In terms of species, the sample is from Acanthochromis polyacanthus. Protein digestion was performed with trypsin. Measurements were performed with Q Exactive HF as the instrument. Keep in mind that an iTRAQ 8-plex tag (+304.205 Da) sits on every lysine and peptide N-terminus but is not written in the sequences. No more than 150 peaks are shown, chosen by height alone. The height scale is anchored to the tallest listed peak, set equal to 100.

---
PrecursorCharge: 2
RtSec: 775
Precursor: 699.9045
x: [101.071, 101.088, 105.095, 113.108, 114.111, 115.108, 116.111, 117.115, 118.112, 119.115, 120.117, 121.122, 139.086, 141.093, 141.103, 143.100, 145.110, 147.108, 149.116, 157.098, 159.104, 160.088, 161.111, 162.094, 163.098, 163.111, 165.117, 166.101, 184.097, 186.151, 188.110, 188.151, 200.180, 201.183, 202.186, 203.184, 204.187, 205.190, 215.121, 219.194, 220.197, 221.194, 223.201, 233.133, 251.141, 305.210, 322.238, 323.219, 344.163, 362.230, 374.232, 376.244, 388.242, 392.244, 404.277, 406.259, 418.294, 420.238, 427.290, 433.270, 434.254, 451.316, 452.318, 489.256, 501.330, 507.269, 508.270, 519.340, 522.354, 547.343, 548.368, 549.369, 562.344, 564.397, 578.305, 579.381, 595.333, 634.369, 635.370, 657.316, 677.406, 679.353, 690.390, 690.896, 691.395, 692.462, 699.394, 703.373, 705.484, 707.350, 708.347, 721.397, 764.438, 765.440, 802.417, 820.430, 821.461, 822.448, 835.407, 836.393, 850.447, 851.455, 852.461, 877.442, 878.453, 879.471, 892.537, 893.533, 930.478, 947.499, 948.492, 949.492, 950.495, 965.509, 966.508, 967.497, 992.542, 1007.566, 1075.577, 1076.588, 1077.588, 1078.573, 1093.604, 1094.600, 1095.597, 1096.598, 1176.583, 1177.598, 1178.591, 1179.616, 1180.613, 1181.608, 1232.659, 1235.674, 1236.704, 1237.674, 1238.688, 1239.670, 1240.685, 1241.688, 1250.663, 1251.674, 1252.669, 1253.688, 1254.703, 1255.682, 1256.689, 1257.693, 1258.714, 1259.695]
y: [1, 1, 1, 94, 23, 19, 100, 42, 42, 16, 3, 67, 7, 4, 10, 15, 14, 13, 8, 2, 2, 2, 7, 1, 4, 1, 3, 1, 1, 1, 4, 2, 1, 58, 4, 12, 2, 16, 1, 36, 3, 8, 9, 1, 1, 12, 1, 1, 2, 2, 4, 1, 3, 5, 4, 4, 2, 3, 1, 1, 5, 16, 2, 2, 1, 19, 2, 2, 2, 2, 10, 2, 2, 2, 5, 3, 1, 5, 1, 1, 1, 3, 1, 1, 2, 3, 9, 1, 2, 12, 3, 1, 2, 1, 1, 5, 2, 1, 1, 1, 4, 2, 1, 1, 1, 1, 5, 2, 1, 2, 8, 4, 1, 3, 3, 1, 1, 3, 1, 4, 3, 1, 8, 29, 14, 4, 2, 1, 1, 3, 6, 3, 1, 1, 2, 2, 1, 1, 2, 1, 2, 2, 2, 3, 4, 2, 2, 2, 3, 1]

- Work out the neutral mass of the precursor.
  By the relation M = (m/z − 1.00728) × 2, M is 1397.794 Da.

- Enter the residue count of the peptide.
  A total of 7 residues.

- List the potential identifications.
  SDAELQK - confident, 99%

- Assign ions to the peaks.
  Q immonium = 101.071, tag reporter = 113.108, tag reporter = 114.111, tag reporter = 115.108, tag reporter = 116.111, tag reporter = 117.115, tag reporter = 118.112, tag reporter = 119.115, tag reporter = 120.117, tag reporter = 121.122, tag ion = 305.210, b1 = 392.244, y1 = 451.316, y1 isotope = 452.318, b2-H2O = 489.256, b2 = 507.269, b2 isotope = 508.270, y2-NH3 = 562.344, b3 = 578.305, y2 = 579.381, a4 = 679.353, precursor-H2O++ = 690.896, precursor-NH3++ = 691.395, y3 = 692.462, b4 = 707.350, b4 isotope = 708.347, b5-H2O = 802.417, b5 = 820.430, y5 = 892.537, y5 isotope = 893.533, b6-H2O = 930.478, b6 = 948.492, b6 isotope = 949.492, b6 2nd isotope = 950.495, y6 = 1007.566
Likely also present: TLDSEPK, charge 2, m/z 699.41; its peaks: b2 = 519.340, y2 = 548.368, b3 = 634.369, b4 = 721.397, b5 = 850.447, y5 = 879.471, b6 = 947.499